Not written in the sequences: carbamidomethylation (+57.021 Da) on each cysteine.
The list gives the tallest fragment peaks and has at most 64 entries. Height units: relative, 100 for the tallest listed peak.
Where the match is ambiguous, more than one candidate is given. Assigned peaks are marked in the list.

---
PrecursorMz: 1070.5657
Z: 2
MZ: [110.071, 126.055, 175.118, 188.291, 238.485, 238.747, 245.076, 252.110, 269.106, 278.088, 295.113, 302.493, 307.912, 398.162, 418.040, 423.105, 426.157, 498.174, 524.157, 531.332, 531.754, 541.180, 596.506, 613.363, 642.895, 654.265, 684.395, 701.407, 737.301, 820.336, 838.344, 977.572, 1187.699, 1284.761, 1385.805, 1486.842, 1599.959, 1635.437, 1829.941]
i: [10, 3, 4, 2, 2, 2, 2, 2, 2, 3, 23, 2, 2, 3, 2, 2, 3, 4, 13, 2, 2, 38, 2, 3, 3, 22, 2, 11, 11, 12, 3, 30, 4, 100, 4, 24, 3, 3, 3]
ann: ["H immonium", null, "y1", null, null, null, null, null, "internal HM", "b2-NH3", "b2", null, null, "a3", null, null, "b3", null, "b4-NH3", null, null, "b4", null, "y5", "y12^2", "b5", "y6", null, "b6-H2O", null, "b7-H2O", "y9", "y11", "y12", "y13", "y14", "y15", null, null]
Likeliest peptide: [+43.0058]-NHMDITTPPLPPVAPEVLR
Conf.: good
Chemical formula: C95H154N26O28S
Monoisotopic mass: 2139.1147 Da
Intensity explained: 84%
Bond coverage: 11 of 18
Neutral mass: 2139.117 Da
Residues the ladder does not order: N1-H2, P9-L10, P11-V13, P15-L18

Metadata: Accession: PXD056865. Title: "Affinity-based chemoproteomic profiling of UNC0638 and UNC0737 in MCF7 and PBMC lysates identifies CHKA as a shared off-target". Sample organism: Homo sapiens. Sample conditions: strain: peripheral blood mononuclear cells; material: whole cell lysate; extract: affinity pull-down on immobilised UNC0965 (biotinylated UNC0638). Digestion: trypsin. The data come from Q Exactive. The software merged each recognised isotope cluster into one peak at charge 1.